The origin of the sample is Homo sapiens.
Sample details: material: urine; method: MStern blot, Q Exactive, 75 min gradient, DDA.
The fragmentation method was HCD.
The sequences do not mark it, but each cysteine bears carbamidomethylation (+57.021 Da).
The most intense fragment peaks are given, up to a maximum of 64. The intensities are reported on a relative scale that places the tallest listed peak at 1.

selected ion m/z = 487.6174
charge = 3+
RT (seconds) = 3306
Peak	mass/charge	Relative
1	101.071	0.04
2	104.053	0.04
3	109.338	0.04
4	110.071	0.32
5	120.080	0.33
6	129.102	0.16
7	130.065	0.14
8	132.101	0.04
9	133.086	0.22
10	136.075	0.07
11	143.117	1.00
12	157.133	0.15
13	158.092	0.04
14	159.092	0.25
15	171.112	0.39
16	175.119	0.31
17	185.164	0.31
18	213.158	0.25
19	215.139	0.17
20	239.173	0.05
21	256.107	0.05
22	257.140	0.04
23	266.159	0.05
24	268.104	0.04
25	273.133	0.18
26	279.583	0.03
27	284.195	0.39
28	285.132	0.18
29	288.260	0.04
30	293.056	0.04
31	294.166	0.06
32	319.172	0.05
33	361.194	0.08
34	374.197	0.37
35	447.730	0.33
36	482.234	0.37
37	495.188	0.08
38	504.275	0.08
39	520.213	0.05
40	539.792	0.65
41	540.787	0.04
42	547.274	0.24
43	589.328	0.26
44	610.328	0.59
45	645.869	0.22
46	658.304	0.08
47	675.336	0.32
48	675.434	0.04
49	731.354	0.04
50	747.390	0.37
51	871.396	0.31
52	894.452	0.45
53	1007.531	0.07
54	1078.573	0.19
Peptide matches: {"GLLVAIFHKYSGR": "99%"}
Modified residues: none
Chemical formula: C69H109N19O16
Monoisotopic mass: 1459.8300 Da
Matched intensity: 72%
Bond coverage: 10 of 12
Protein: Protein S100-A6 (S100A6, P06703)
Position in protein: 10-22
Order taken from the database: G1-L2, S11-G12
Peak annotations: a2 (143.12), y9²⁺ (539.79), y5 (610.33), y7 (894.45), b3 (284.20), b2 (171.11), y4 (482.23), y6 (747.39), y6²⁺ (374.20), y7²⁺ (447.73), F immonium (120.08), H immonium (110.07), y1 (175.12), internal LV-CO (185.16), y10²⁺ (589.33), internal LV (213.16), y11²⁺ (645.87), y9 (1078.57), internal FH (285.13), y8²⁺ (504.28), Y immonium (136.08), y8 (1007.53), y3 (319.17), internal HK (266.16), y1-NH3 (158.09), internal FH-CO (257.14)